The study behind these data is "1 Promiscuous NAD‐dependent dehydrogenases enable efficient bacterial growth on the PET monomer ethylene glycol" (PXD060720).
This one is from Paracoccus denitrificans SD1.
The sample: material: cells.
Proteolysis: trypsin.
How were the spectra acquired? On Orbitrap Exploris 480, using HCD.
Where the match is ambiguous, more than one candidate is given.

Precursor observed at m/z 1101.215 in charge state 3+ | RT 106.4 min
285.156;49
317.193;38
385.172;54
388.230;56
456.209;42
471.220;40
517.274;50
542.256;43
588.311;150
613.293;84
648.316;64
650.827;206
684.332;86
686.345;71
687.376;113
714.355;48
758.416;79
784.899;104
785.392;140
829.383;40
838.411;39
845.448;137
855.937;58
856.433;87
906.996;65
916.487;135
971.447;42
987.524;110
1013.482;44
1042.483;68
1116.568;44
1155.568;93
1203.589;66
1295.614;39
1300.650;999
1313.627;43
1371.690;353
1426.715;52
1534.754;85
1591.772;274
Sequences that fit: {"AAPSSAQATADALSALGNLGYAPSEAASAVAEAAAR": "99%"}
Intensity explained: 85%
From protein: Holliday junction branch migration complex subunit RuvA (ruvA, A1AZW3)
Location: 167-202
Protein's organism: Paracoccus denitrificans
Order taken from the database: A1-Q7, T9-D11, S14-A15, G17-L19, A34-R36
Annotation: [(285.156, "internal-LGN"), (317.193, "y3"), (385.172, "internal-APSE"), (388.230, "y4"), (456.209, "internal-PSEAA"), (471.220, "internal-PSSAQ"), (517.274, "y5"), (542.256, "internal-PSSAQA"), (588.311, "y6"), (613.293, "b7"), (650.827, "y14²⁺"), (684.332, "b8"), (686.345, "y15²⁺"), (687.376, "y7"), (758.416, "y8"), (838.411, "b10-H2O"), (845.448, "y9"), (916.487, "y10"), (971.447, "b11"), (987.524, "y11"), (1042.483, "b12"), (1116.568, "y12"), (1155.568, "b13"), (1203.589, "y13"), (1295.614, "b15-H2O"), (1300.650, "y14"), (1313.627, "b15"), (1371.690, "y15"), (1426.715, "b16"), (1534.754, "y16"), (1591.772, "y17")]